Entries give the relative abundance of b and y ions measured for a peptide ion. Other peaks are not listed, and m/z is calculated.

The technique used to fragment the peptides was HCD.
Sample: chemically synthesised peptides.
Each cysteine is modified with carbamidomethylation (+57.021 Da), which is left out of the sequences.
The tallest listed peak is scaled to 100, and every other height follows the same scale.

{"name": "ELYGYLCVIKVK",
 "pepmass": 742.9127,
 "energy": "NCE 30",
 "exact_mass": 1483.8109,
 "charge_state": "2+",
 "mzs": [147.113, 243.134, 246.181, 374.276, 406.197, 430.275, 463.219, 487.360, 511.807, 540.318, 586.429, 621.849, 626.282, 678.391, 739.366, 746.459, 859.543, 899.397, 998.465, 1022.607, 1079.628, 1111.549, 1242.692, 1338.713],
 "intensities": [24, 65, 23, 37, 8, 1, 9, 21, 10, 26, 14, 100, 8, 12, 4, 57, 66, 2, 6, 27, 91, 3, 57, 5],
 "label": ["y1", "b2", "y2", "y3", "b3", "y7^2", "b4", "y4", "y8^2", "y9^2", "y5", "y10^2", "b5", "y11^2", "b6", "y6", "y7", "b7", "b8", "y8", "y9", "b9", "y10", "b11"]}

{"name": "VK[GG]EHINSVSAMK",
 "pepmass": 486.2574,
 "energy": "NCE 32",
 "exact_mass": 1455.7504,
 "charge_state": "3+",
 "mzs": [147.113, 278.153, 304.661, 342.214, 349.190, 361.203, 418.225, 425.229, 436.222, 461.741, 471.256, 493.758, 511.275, 535.291, 554.791, 558.279, 590.309, 608.315, 622.323, 679.348, 721.399, 736.366, 835.442, 849.450, 922.474, 986.509, 1115.551, 1179.612],
 "intensities": [88, 38, 16, 8, 23, 6, 18, 4, 73, 17, 12, 28, 6, 21, 12, 36, 11, 77, 74, 66, 15, 100, 6, 33, 8, 15, 7, 7],
 "label": ["y1", "y2", "b4^2", "b2", "y3", "b5^2", "b6^2", "y8^2", "y4", "b7^2", "b3", "y9^2", "b8^2", "y5", "b9^2", "y10^2", "b10^2", "b4", "y6", "y11^2", "b5", "y7", "b6", "y8", "b7", "y9", "y10", "b10"]}

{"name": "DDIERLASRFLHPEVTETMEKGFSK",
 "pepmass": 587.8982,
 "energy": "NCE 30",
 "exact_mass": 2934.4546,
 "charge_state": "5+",
 "mzs": [438.235, 464.234, 494.910, 560.622, 566.330, 579.279, 593.644, 627.327, 628.813, 658.852, 670.341, 693.334, 695.372, 704.024, 727.381],
 "intensities": [10, 10, 100, 10, 10, 10, 5, 5, 10, 10, 15, 5, 10, 10, 95],
 "label": ["y4", "y8^2", "y13^3", "b14^3", "y5", "y10^2", "b15^3", "b16^3", "y11^2", "b11^2", "b17^3", "y12^2", "y6", "b18^3", "b12^2"]}

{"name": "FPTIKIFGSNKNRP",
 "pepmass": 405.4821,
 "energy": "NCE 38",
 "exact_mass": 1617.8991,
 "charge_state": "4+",
 "mzs": [116.071, 245.128, 257.658, 272.172, 294.181, 314.680, 358.196, 386.215, 386.707, 460.241, 514.310, 516.783, 580.830, 628.353, 715.385, 772.406, 919.474, 1032.558, 1160.653],
 "intensities": [21, 10, 5, 23, 20, 7, 6, 80, 28, 51, 35, 15, 37, 20, 24, 79, 100, 45, 6],
 "label": ["y1", "b2", "y4^2", "y2", "b5^2", "y5^2", "y6^2", "y3", "y7^2", "y8^2", "y4", "y9^2", "y10^2", "y5", "y6", "y7", "y8", "y9", "y10"]}

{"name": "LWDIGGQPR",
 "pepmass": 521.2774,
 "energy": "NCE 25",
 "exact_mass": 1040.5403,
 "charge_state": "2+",
 "mzs": [272.172, 300.171, 415.198, 457.252, 464.735, 514.273, 528.282, 585.303, 627.357, 742.384, 770.383, 928.464],
 "intensities": [27, 40, 34, 8, 9, 50, 5, 2, 24, 100, 2, 8],
 "label": ["y2", "b2", "b3", "y4", "y8^2", "y5", "b4", "b5", "y6", "y7", "b7", "y8"]}

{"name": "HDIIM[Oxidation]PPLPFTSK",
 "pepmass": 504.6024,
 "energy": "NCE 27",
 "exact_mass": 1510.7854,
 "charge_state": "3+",
 "mzs": [147.113, 234.145, 240.134, 253.093, 290.160, 313.652, 335.193, 362.178, 366.177, 395.229, 410.705, 443.755, 479.261, 482.261, 517.273, 579.314, 626.297, 692.398, 723.349, 789.451, 886.503, 933.486],
 "intensities": [3, 3, 6, 11, 7, 54, 7, 12, 21, 4, 3, 58, 100, 2, 3, 72, 81, 9, 3, 37, 72, 2],
 "label": ["y1", "y2", "b4^2", "b2", "y5^2", "b5^2", "y3", "b6^2", "b3", "y7^2", "b7^2", "y8^2", "b4", "y4", "y9^2", "y5", "b5", "y6", "b6", "y7", "y8", "b8"]}

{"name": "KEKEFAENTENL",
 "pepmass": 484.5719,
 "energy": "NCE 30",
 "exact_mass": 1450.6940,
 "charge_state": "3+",
 "mzs": [132.102, 246.145, 258.145, 331.679, 367.198, 386.240, 431.719, 488.740, 515.282, 539.264, 590.278, 603.786, 660.807, 662.351, 733.388, 862.430, 976.473, 1077.521, 1206.564],
 "intensities": [99, 53, 9, 4, 8, 8, 14, 52, 10, 100, 19, 81, 70, 17, 21, 31, 21, 10, 6],
 "label": ["y1", "y2", "b2", "b5^2", "b6^2", "b3", "b7^2", "b8^2", "b4", "b9^2", "y5", "b10^2", "b11^2", "b5", "b6", "b7", "b8", "b9", "b10"]}

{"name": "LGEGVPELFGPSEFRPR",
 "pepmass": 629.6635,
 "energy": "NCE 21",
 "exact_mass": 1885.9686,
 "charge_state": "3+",
 "mzs": [171.113, 300.155, 357.177, 456.245, 473.249, 546.783, 603.325, 716.373, 765.907, 794.418, 795.425, 858.939, 887.450, 888.469],
 "intensities": [4, 4, 2, 18, 1, 1, 1, 100, 2, 9, 4, 5, 8, 4],
 "label": ["b2", "b3", "b4", "b5", "y8^2", "y9^2", "y10^2", "y12^2", "y13^2", "y14^2", "b8", "y15^2", "y16^2", "y7"]}

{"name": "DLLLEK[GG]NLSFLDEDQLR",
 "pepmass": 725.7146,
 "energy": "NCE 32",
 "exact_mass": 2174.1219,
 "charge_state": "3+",
 "mzs": [175.119, 229.118, 288.203, 342.202, 416.262, 444.725, 455.286, 527.301, 531.289, 584.329, 660.331, 775.358, 796.407, 826.467, 860.929, 888.442, 917.471, 940.510, 974.013, 1035.510, 1053.594, 1122.543, 1140.626, 1235.627, 1287.694, 1349.670],
 "intensities": [13, 72, 7, 40, 21, 1, 5, 2, 19, 4, 40, 100, 12, 5, 5, 62, 7, 6, 2, 44, 3, 54, 2, 14, 3, 15],
 "label": ["y1", "b2", "y2", "b3", "y3", "y7^2", "b4", "b8^2", "y4", "b5", "y5", "y6", "y12^2", "b6", "y13^2", "y7", "y14^2", "b7", "y15^2", "y8", "b8", "y9", "b9", "y10", "b10", "y11"]}

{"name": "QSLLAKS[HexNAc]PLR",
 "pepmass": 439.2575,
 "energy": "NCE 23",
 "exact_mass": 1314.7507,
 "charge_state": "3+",
 "mzs": [175.119, 216.098, 329.182, 385.256, 437.753, 442.266, 494.295, 513.303, 550.837, 594.353, 641.398],
 "intensities": [53, 60, 88, 100, 7, 44, 6, 24, 38, 54, 11],
 "label": ["y1", "b2", "b3", "y3", "y6^2", "b4", "y7^2", "b5", "y8^2", "y9^2", "b6"]}